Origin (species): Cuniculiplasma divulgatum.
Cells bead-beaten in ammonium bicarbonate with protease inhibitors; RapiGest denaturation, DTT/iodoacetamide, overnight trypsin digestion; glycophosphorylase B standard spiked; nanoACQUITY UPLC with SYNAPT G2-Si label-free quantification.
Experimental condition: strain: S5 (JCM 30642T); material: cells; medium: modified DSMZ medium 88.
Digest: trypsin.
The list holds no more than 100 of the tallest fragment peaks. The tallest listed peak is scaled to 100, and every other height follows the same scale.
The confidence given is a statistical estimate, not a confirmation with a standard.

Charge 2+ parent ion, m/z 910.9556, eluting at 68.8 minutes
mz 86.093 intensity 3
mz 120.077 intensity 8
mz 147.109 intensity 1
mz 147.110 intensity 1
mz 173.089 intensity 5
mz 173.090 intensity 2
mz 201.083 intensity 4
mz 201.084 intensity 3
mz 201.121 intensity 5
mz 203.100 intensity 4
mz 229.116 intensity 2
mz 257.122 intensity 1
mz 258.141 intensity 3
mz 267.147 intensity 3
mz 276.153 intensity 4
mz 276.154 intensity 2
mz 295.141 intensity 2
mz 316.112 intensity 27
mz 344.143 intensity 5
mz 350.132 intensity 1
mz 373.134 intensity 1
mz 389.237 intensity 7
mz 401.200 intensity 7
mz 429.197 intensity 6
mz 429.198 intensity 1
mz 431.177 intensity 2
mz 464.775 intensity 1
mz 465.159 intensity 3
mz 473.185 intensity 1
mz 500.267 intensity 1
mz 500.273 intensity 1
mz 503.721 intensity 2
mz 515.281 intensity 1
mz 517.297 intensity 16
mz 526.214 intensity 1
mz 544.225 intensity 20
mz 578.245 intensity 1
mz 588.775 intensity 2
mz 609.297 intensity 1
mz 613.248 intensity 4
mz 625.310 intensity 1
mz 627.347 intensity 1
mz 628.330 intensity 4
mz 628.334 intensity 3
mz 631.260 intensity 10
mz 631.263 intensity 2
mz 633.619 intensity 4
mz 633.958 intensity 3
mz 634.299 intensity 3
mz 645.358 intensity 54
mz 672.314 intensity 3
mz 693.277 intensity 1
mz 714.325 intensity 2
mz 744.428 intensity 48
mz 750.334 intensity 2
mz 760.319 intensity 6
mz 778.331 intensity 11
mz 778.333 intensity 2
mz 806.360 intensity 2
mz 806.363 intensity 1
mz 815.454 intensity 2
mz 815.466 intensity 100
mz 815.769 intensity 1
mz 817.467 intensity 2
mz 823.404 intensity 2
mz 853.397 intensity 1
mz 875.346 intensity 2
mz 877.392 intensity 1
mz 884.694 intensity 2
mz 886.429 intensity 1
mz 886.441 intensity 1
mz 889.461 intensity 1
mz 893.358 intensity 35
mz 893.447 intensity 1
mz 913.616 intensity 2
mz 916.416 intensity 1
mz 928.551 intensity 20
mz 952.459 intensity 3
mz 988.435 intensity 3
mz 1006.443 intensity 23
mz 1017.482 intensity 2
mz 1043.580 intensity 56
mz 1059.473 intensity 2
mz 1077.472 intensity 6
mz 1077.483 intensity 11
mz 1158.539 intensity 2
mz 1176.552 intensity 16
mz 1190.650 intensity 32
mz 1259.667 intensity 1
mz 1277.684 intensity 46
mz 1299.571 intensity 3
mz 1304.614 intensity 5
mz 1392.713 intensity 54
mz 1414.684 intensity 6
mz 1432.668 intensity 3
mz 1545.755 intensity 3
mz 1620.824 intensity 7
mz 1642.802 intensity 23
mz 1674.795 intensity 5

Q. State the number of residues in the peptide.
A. 16 residues.

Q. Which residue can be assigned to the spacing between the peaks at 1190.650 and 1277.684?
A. For a gap of 87.034, the match is serine (S), with residue mass 87.032.

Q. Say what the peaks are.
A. 173.090 (a2), 201.084 (b2), 258.141 (y2-H2O), 276.154 (y2), 316.112 (b3), 389.237 (y3), 429.198 (b4), 431.177 (int DLDS), 464.775 (y8(2+)), 500.273 (y4-NH3), 517.297 (y4), 526.214 (b5-H2O), 544.225 (b5), 613.248 (b6-H2O), 627.347 (y5-H2O), 628.330 (y5-NH3), 631.260 (b6), 645.358 (y5), 744.428 (y6), 750.334 (a7), 760.319 (b7-H2O), 778.331 (b7), 815.466 (y7), 875.346 (b8-H2O), 893.358 (b8), 928.551 (y8), 988.435 (b9-H2O), 1006.443 (b9), 1043.580 (y9), 1059.473 (b10-H2O), 1077.472 (b10), 1158.539 (b11-H2O), 1176.552 (b11), 1190.650 (y10), 1259.667 (y11-H2O), 1277.684 (y11), 1304.614 (b12), 1392.713 (y12), 1432.668 (b13), 1545.755 (b14), 1620.824 (y14), 1674.795 (b15)

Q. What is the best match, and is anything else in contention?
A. {"AEDLDSFDIAVQQLEK": "90%"}